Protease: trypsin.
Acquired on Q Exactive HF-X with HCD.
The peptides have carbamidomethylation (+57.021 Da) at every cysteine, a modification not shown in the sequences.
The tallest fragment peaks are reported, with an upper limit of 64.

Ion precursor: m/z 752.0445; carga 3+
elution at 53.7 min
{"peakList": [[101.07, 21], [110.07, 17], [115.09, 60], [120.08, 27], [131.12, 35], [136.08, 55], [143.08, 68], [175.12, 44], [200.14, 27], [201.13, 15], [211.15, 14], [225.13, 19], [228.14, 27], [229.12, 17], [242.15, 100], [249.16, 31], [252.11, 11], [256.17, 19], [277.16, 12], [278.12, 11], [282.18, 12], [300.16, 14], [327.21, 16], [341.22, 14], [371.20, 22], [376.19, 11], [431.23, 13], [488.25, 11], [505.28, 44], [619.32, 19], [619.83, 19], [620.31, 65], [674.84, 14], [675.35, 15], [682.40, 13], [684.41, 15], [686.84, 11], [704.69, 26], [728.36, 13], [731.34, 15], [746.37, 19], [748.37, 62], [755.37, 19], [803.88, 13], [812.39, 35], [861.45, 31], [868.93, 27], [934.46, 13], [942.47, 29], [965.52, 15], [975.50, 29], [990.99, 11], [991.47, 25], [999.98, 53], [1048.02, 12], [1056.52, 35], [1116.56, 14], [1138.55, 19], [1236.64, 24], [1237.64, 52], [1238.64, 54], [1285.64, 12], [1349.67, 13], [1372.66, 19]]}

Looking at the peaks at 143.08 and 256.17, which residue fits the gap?
The gap equals 113.09 and corresponds to leucine or isoleucine (L/I), which has a residue mass of 113.08.

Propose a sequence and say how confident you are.
AALDFLNHSFYNLQDSKDR 0.99

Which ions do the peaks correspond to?
ion	m/z
Imm-Q	101.07
Imm-H	110.07
a2	115.09
Imm-F	120.08
Imm-Y	136.08
b2	143.08
y1	175.12
int. LN-CO	200.14
int. LD-CO	201.13
int. LN	228.14
int. LD	229.12
int. LQ	242.15
int. NH	252.11
b3	256.17
int. YN	278.12
int. ALD	300.16
b4	371.20
int. LDF	376.19
y7++	431.23
y8++	488.25
y4	505.28
y5	620.31
y11++	686.84
y17+++	704.69
b7-NH3	728.36
y6-NH3	731.34
precursor-NH3+++	746.37
y6	748.37
y12++	755.37
y13-NH3++	803.88
y13++	812.39
y7	861.45
y14++	868.93
y15++	942.47
y8	975.50
y16-NH3++	991.47
y16++	999.98
y17++	1056.52
b10	1116.56
y10	1285.64
y11	1372.66